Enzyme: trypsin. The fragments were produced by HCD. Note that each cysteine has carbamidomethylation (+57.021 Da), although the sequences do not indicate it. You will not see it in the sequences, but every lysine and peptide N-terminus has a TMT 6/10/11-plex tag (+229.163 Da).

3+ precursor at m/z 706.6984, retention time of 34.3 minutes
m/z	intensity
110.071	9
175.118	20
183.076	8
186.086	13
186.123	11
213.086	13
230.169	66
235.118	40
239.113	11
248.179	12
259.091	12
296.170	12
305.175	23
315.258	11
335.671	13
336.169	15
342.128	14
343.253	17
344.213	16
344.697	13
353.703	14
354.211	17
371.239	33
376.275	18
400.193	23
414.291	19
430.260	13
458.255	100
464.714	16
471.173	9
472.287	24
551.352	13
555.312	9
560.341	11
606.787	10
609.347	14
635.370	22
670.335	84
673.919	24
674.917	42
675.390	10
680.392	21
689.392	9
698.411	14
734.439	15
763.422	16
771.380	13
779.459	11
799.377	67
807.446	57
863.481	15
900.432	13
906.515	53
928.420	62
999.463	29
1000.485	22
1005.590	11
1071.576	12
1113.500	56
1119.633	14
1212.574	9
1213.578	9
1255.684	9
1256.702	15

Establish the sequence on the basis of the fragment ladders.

Since the precursor at m/z 706.6984 has charge 3+, its neutral mass is 2117.073 Da.

y-ion series, C-terminus onward, starting at 19.018 (water plus a proton):
y1 175.118: +156.100 = R
y3 371.239: +196.121 = a gap that fits P + V (order open)
y4 472.287: +101.048 = T
y5 609.347: +137.060 = H
y7 807.446: +198.099 = a gap that fits P + T (order open)
y8 906.515: +99.069 = V
y9 1005.590: +99.075 = V
y10 1119.633: +114.043 = N
Step from the final y ion to the whole peptide (MH+): 998.45 = unidentified residues

Reading the b ions from the N-terminus, with a proton (1.007) as the start:
b1 344.213: +343.206 = N with the terminal +229.16
b2 458.255: +114.042 = N
b3 555.312: +97.057 = P
b4 670.335: +115.023 = D
b5 799.377: +129.042 = E
b6 928.420: +129.043 = E
b7 999.463: +71.043 = A
b8 1113.500: +114.037 = N
b9 1212.574: +99.074 = V

Partial sequence: NNPDEEANVV{198.099}HT{196.121}R.

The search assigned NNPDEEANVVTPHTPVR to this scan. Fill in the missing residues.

198.099 = TP (calculated 198.100)
196.121 = PV (calculated 196.121)
The whole peptide comes to 2117.070 Da, against 2117.073 measured.

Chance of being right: 99%
Marked peaks:
175.118 y1
371.239 y3
186.123 y3++
472.287 y4
609.347 y5
305.175 y5++
353.703 y6++
807.446 y7
906.515 y8
1005.590 y9
1119.633 y10
344.213 b1
458.255 b2
555.312 b3
670.335 b4
799.377 b5
928.420 b6
999.463 b7
1113.500 b8
1212.574 b9
354.211 y3-NH3
296.170 y5-H2O++
344.697 y6-H2O++
430.260 a2
771.380 a5
900.432 a6
186.086 AN internal
213.086 PD internal
235.118 PH internal
239.113 HT internal
259.091 EE internal
336.169 TPH internal
342.128 PDE internal
471.173 PDEE internal
110.071 imm H
230.169 cleaved tag
1213.578 b9 isotope